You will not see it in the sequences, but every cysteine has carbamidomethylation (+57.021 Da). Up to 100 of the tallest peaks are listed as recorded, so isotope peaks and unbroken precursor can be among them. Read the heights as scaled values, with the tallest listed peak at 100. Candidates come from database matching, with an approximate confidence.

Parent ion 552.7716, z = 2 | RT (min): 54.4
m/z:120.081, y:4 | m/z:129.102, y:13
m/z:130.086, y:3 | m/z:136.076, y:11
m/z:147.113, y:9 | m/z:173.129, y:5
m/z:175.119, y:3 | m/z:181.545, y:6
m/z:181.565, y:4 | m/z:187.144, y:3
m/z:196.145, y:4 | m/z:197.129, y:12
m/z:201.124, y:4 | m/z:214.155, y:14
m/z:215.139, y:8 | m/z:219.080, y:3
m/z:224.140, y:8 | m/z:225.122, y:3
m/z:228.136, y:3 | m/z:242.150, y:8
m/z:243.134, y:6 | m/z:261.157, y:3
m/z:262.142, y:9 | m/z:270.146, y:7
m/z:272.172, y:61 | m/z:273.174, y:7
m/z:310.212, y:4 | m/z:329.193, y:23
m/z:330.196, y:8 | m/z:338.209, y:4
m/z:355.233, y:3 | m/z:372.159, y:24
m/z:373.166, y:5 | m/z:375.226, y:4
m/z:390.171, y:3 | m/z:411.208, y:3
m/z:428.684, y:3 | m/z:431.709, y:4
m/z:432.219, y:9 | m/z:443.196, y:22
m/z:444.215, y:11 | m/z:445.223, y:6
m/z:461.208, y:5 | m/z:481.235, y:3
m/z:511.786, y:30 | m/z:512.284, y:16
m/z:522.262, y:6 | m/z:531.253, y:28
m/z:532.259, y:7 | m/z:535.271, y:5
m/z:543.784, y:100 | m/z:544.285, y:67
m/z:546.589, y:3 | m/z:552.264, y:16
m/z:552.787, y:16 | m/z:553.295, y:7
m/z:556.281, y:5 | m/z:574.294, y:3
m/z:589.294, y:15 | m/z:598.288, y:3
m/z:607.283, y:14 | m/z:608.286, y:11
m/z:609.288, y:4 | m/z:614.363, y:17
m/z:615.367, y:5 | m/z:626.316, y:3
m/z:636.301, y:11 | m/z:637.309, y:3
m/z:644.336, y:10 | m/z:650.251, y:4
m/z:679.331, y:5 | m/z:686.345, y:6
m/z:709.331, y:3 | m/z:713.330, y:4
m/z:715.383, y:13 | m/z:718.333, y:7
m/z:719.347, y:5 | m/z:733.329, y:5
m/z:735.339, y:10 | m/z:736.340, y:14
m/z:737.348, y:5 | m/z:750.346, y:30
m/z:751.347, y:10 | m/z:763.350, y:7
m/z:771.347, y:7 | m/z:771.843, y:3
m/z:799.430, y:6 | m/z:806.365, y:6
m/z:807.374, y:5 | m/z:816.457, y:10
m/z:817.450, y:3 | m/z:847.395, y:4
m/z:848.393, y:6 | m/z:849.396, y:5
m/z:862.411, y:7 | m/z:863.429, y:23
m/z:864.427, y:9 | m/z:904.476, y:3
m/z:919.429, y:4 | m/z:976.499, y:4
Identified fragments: 175.119 y1 | 272.172 y2 | 531.253 y5 | 644.336 y6 | 715.383 y7 | 862.411 y8 | 431.709 y8++ | 243.134 b2 | 390.171 b3 | 461.208 b4 | 574.294 b5 | 225.122 b2-H2O | 372.159 b3-H2O | 443.196 b4-H2O | 556.281 b5-H2O | 215.139 a2 | 242.150 internal ALG | 273.174 y2 isotope | 373.166 b3-H2O isotope | 532.259 y5 isotope
What it could be: {"ELM(+15.99)ALGSDPR": "secure"}
Chemical formula: C45H77N13O17S | Monoisotopic mass: 1103.5281 Da | Precursor error: +0.5 ppm | Matched intensity: 23% | Cleavages seen: 6 of 9 | Protein: RILP-like protein 2 (Rilpl2, Q99LE1) | Measured neutral mass: 1103.529 Da
Probable co-eluting peptide: IFRDGEEAGAYDGPR/3 at m/z 551.59, with 329.193 y3 | 607.283 y5 | 735.339 y7 | 847.395 b7

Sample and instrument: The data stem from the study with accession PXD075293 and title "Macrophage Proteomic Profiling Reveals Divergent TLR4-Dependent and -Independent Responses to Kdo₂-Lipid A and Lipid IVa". organism=Mus musculus. Protease for the digest: trypsin. Spectra were recorded on LTQ Orbitrap Elite using HCD fragmentation.